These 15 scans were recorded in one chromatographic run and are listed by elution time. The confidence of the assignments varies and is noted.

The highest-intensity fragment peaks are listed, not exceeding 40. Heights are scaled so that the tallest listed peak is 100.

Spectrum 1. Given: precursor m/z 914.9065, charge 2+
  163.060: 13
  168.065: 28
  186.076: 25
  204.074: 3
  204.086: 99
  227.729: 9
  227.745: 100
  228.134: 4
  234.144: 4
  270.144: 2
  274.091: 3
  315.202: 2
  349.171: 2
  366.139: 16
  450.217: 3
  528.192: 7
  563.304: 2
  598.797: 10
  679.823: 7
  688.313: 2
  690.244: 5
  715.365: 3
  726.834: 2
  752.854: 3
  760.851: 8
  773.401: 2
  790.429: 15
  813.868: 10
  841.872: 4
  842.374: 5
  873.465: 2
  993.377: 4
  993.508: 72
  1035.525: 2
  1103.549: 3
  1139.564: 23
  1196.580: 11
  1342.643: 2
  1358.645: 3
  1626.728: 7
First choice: LN(+1038.38)LTDSK
Probability correct: 90%
Precursor error: +0.0 ppm | Intensity explained: 66% | Backbone bonds with an ion: 4 of 6 | Order not fixed by the main ion series: L1-N2, S6-K7
Identified fragments:
ion	m/z
y2	234.144
y3	349.171
y4	450.217
y5	563.304
b2	228.134
ox HexNAc-2H2O	168.065
ox HexNAc-H2O	186.076
ox HexNAc	204.086
ox HexHexNAc	366.139
ox Hex2HexNAc	528.192
Y2^2+	598.797
Y3^2+	679.823
Y4^2+	760.851
Y0	790.429
Y5^2+	841.872
Y1	993.508
Y1+Fuc	1139.564
Y2	1196.580
Y2+Fuc	1342.643
Y3	1358.645
Y5^2+ M+1	842.374

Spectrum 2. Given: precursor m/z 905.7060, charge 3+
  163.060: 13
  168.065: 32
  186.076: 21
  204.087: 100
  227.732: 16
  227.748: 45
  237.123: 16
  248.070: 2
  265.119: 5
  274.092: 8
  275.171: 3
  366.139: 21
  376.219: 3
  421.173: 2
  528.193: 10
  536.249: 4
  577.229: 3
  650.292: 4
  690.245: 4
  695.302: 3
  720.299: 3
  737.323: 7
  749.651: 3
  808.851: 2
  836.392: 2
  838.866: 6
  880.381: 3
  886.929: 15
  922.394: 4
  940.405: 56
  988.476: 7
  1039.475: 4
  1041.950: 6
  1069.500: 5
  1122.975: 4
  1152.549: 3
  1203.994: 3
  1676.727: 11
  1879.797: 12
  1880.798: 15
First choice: TYC(+57.02)SSELVSNC(+57.02)TQK, glycosylated (about 1038 Da of glycan, composition uncertain)
Probability correct: 90%
Identified fragments:
ion	m/z
y2	275.171
y3	376.219
y4	536.249
y5	650.292
y6	737.323
y7	836.392
b2	265.119
b8	940.405
y6-NH3	720.299
b8-H2O	922.394
a2	237.123
ox HexNAc-2H2O	168.065
ox HexNAc-H2O	186.076
ox HexNAc	204.087
ox HexHexNAc	366.139
ox Hex2HexNAc	528.193
Y0^2+	838.866
Y2^2+	1041.950
Y3^2+	1122.975
Y4^2+	1203.994
Y0	1676.727
Y1	1879.797
internal C(+57.02)S	248.070
Y1 M+1	1880.798

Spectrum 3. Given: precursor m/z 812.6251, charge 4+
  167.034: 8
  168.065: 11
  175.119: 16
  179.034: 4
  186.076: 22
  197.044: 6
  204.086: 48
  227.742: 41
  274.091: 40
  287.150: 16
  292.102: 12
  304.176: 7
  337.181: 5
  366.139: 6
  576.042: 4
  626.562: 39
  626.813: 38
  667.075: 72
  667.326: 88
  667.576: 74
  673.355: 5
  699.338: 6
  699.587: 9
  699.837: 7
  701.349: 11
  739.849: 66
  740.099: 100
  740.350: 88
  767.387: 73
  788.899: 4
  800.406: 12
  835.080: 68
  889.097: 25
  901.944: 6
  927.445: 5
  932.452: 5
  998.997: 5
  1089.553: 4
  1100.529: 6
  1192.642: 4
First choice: unknown

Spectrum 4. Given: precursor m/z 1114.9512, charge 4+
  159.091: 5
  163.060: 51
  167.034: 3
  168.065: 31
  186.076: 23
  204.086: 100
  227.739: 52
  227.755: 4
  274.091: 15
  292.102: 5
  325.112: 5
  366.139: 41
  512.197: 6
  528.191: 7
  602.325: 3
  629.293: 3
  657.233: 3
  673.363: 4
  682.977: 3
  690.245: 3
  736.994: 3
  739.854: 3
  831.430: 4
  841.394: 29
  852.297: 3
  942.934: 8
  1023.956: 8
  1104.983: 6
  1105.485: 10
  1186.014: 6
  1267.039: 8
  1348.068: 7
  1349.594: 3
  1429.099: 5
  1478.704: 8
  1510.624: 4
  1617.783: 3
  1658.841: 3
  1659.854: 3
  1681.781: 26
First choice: SLWNM(+15.99)SAANNNIK with an N-glycan of about 2977 Da, composition not settled, taking the precursor as the M+1 isotope peak
Probability correct: 90%
Identified fragments:
ion	m/z
y5	602.325
y6	673.363
y8	831.430
b10	1105.485
ox HexNAc-2H2O	168.065
ox HexNAc-H2O	186.076
ox HexNAc	204.086
ox NeuAc-H2O	274.091
ox NeuAc	292.102
ox HexHexNAc	366.139
ox HexHexNAcFuc	512.197
ox Hex2HexNAc	528.191
ox HexHexNAcNeuAc	657.233
Y3^3+	682.977
Y4^3+	736.994
Y0^2+	739.854
Y1^2+	841.394
Y2^2+	942.934
Y3^2+	1023.956
Y4^2+	1104.983
Y5^2+	1186.014
Y0	1478.704
Y1	1681.781
imm. W	159.091

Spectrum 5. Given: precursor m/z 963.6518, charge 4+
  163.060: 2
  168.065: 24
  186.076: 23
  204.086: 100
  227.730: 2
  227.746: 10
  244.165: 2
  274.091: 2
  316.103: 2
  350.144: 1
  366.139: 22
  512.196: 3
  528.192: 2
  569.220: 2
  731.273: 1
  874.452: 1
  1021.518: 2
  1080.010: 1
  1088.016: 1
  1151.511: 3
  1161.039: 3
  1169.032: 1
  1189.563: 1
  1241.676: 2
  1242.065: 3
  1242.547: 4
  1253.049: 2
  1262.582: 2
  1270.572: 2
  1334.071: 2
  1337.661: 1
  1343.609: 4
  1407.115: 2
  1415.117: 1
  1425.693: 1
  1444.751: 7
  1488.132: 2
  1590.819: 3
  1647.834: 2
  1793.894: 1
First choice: GTNESDASSTQFTTEIDAPK plus an N-glycan near 1753 Da; its composition is open
Probability correct: 90%
Identified fragments:
ion	m/z
y2	244.165
y8	874.452
y9	1021.518
y12	1337.661
ox HexNAc-2H2O	168.065
ox HexNAc-H2O	186.076
ox HexNAc	204.086
ox HexHexNAc	366.139
ox HexHexNAcFuc	512.196
ox Hex2HexNAc	528.192
Y1^2+	1151.511
Y2^2+	1253.049
Y3^2+	1334.071
Y4^2+	1415.117

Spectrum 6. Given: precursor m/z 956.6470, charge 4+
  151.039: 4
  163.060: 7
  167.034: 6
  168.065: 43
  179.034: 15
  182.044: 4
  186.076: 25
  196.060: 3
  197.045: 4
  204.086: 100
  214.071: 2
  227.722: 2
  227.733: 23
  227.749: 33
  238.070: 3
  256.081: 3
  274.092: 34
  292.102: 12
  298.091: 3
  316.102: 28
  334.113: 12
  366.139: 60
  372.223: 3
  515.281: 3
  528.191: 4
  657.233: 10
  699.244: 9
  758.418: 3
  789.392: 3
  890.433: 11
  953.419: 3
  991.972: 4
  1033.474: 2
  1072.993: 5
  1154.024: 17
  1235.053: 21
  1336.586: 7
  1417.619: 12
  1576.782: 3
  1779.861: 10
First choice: KN(+2245.80)STLC(+57.02)DLC(+57.02)IGPAK as its M+1 isotope
Probability correct: 90%
Intensity explained: 66% | Backbone bonds with an ion: 3 of 13 | Order not fixed by the main ion series: K1-L5, C6-D7, L8-I10, G11-K14
Identified fragments:
ion	m/z
y4	372.223
y7	758.418
y9	1033.474
ox HexNAc-2H2O	168.065
ox HexNAc-H2O	186.076
ox HexNAc	204.086
ox NeuAc-H2O	274.092
ox NeuAc	292.102
ox HexHexNAc	366.139
ox Hex2HexNAc	528.191
ox HexHexNAcNeuAc	657.233
Y1^2+	890.433
Y2^2+	991.972
Y3^2+	1072.993
Y4^2+	1154.024
Y5^2+	1235.053
Y0	1576.782
Y1	1779.861

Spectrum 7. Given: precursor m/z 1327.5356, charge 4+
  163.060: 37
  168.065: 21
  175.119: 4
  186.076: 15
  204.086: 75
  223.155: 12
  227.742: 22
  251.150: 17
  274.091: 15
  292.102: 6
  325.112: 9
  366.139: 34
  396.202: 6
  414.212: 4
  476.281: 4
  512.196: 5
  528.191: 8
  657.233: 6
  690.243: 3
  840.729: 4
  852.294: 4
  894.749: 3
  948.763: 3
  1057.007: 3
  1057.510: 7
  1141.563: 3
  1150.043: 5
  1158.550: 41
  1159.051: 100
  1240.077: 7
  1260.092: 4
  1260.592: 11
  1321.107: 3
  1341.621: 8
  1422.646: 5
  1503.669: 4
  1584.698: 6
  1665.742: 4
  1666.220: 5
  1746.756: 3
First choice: HLYTTTGGETDFTNVTSLR plus an N-glycan near 3194 Da; its composition is open
Probability correct: 90%
Identified fragments:
ion	m/z
y1	175.119
y4	476.281
b2	251.150
b3	414.212
b3-H2O	396.202
a2	223.155
ox HexNAc-2H2O	168.065
ox HexNAc-H2O	186.076
ox HexNAc	204.086
ox NeuAc-H2O	274.091
ox NeuAc	292.102
ox HexHexNAc	366.139
ox HexHexNAcFuc	512.196
ox Hex2HexNAc	528.191
ox HexHexNAcNeuAc	657.233
Y0^2+	1057.007
Y1^2+	1158.550
Y2^2+	1260.092
Y0^2+ M+1	1057.510
Y1^2+ M+1	1159.051
Y2^2+ M+1	1260.592

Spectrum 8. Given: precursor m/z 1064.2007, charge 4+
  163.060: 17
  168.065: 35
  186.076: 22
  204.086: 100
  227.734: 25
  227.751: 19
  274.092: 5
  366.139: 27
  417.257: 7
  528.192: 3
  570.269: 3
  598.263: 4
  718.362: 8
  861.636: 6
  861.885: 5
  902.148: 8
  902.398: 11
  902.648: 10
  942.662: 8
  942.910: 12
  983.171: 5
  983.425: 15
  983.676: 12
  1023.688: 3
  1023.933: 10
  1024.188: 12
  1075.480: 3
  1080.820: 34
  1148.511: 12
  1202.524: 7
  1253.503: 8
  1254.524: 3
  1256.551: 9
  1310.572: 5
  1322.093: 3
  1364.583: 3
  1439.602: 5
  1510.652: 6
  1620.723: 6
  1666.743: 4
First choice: unidentified

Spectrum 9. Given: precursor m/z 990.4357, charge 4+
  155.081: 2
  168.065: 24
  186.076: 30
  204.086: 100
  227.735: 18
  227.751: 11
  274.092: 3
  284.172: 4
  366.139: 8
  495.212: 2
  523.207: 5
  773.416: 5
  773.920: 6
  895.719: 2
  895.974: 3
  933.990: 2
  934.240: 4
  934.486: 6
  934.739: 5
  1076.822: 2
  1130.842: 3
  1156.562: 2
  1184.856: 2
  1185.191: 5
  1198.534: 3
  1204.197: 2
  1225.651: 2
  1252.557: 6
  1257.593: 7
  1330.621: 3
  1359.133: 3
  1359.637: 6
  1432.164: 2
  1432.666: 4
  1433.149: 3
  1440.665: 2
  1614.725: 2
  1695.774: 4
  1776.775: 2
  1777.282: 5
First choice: no peptide assigned

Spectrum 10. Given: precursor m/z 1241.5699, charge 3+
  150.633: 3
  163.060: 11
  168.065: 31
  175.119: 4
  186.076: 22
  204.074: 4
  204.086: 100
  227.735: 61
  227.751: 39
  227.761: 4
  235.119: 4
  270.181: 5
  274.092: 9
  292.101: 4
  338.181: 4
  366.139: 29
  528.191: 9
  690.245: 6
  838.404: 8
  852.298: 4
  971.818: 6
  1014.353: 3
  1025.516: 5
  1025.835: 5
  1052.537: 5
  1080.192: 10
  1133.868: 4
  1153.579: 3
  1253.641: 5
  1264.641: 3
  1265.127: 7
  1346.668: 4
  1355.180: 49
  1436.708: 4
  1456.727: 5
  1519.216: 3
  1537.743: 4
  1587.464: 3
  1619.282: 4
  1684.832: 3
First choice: GLVMNYPHITNLTTLGQSVEYR carrying about 1216 Da of N-glycan of unsettled composition
Probability correct: 90%
Identified fragments:
ion	m/z
y1	175.119
y2	338.181
y7	838.404
y9	1052.537
y10	1153.579
b3	270.181
b9	1025.516
ox HexNAc-2H2O	168.065
ox HexNAc-H2O	186.076
ox HexNAc	204.086
ox HexHexNAc	366.139
ox Hex2HexNAc	528.191
Y0^2+	1253.641
Y1^2+	1355.180
Y2^2+	1456.727
Y3^2+	1537.743
internal PH	235.119

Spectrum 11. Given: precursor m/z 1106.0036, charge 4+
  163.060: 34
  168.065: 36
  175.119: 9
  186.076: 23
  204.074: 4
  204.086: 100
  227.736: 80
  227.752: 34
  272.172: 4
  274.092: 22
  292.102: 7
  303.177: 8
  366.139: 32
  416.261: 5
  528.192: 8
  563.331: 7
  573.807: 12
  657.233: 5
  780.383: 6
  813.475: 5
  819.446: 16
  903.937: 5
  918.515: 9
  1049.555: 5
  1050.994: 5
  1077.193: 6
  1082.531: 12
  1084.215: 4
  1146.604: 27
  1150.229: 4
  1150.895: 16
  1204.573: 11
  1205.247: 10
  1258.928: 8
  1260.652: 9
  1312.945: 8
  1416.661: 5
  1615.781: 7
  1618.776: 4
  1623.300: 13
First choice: VMHGGANITGFQIVNNENPMVQQFIQR with an N-glycan of about 1378 Da, composition not settled
Probability correct: 90%
Identified fragments:
ion	m/z
y1	175.119
y2	303.177
y3	416.261
y4	563.331
y6	819.446
y7	918.515
y8	1049.555
y9	1146.604
y9^2+	573.807
y10	1260.652
b8	780.383
ox HexNAc-2H2O	168.065
ox HexNAc-H2O	186.076
ox HexNAc	204.086
ox HexHexNAc	366.139
ox Hex2HexNAc	528.192
Y1^3+	1082.531
Y2^3+	1150.229
Y1^2+	1623.300

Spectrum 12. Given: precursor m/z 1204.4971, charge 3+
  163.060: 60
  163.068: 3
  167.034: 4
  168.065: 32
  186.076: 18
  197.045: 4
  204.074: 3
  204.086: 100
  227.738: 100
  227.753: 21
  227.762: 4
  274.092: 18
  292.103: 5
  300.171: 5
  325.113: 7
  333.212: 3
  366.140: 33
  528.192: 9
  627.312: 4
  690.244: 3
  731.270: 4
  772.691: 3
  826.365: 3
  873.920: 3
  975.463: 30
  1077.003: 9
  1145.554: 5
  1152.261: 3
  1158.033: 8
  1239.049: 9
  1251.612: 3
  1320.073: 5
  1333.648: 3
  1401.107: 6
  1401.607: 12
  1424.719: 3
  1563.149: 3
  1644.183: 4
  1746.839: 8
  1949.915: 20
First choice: LWNSTFLEEYMSVK, glycosylated (about 1865 Da of glycan, composition uncertain)
Probability correct: 90%
Identified fragments:
ion	m/z
y3	333.212
y5	627.312
y9	1145.554
y11	1333.648
b2	300.171
ox HexNAc-2H2O	168.065
ox HexNAc-H2O	186.076
ox HexNAc	204.086
ox HexHexNAc	366.140
ox Hex2HexNAc	528.192
Y4^3+	826.365
Y0^2+	873.920
Y1^2+	975.463
Y2^2+	1077.003
Y3^2+	1158.033
Y4^2+	1239.049
Y5^2+	1320.073
Y0	1746.839
Y1	1949.915

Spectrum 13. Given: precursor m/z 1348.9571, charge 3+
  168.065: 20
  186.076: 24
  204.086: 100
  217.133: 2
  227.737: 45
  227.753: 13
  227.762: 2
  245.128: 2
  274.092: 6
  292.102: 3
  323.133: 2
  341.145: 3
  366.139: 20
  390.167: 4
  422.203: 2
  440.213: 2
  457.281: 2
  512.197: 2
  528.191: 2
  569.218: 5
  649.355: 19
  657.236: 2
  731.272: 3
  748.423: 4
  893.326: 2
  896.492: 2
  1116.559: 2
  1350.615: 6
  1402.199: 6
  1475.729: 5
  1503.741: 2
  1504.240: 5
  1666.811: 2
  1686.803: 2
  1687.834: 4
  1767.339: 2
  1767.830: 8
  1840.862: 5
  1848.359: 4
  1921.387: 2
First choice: no reliable match

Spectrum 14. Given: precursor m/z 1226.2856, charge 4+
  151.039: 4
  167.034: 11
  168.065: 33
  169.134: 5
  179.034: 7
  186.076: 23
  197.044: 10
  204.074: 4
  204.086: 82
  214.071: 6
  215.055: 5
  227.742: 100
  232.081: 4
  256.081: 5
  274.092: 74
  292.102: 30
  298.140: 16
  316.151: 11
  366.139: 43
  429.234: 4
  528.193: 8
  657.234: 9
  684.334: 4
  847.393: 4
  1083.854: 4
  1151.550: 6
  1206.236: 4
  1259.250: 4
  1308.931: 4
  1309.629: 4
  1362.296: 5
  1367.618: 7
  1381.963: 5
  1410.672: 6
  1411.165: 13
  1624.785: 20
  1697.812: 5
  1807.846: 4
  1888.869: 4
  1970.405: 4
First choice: none found

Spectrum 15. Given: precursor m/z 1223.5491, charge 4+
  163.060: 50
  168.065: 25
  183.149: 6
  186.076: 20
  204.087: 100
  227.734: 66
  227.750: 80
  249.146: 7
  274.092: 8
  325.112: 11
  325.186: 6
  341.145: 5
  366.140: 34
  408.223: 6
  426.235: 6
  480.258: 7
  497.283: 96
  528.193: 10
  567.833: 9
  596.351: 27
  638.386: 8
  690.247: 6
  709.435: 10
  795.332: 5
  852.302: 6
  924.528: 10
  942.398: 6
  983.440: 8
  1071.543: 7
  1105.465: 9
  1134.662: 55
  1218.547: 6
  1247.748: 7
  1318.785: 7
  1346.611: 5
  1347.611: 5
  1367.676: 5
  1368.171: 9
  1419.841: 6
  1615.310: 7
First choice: unknown

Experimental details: Enzymatic digestion was performed using trypsin. Ions fragmented via HCD.